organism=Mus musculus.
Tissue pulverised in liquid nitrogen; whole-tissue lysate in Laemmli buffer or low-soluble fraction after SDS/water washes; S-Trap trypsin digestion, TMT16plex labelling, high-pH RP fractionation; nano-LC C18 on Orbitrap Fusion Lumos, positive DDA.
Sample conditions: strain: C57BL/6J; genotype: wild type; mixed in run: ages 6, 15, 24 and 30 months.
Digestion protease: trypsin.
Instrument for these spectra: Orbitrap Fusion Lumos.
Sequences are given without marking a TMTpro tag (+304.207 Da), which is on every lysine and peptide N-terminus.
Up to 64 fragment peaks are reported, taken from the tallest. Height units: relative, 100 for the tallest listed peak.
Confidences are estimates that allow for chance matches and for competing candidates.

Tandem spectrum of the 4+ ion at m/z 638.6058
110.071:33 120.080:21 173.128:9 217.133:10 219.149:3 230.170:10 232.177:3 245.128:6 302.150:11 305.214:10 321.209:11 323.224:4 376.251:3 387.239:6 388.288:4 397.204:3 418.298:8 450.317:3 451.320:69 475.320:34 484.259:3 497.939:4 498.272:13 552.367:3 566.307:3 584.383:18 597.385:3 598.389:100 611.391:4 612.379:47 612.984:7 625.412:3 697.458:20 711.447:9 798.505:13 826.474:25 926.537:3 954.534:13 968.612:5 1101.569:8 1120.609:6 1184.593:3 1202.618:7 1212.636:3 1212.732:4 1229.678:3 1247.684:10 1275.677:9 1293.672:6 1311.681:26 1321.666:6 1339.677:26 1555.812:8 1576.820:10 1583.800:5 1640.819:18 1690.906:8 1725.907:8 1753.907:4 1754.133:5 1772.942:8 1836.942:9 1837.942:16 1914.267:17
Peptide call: LGHVDQM(ox)THPFGLTVFK
Assignment confidence: 0.99
Modifications: oxidation on M7
Mass error: +1.1 ppm
Share of listed intensity explained: 78%
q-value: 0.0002
Protein's organism: Mus musculus
Assignments:
immonium H	110.071
immonium F	120.080
PF-CO internal	217.133
PF internal	245.128
PFG internal	302.150
tag ion	305.214
b1	418.298
y1	451.320
b2	475.320
a3	584.383
y2	598.389
b3	612.379
y3	697.458
b4	711.447
y4	798.505
b5	826.474
a6	926.537
b6	954.534
y6	968.612
b7	1101.569
b8	1202.618
y8	1212.732
b9-CH4SO	1275.677
a9	1311.681
b9-H2O	1321.666
b9	1339.677
a11	1555.812
b12-CH4SO	1576.820
b11	1583.800
b12	1640.819
a13	1725.907
b13	1753.907
b14-H2O	1836.942
b14-H2O M+1	1837.942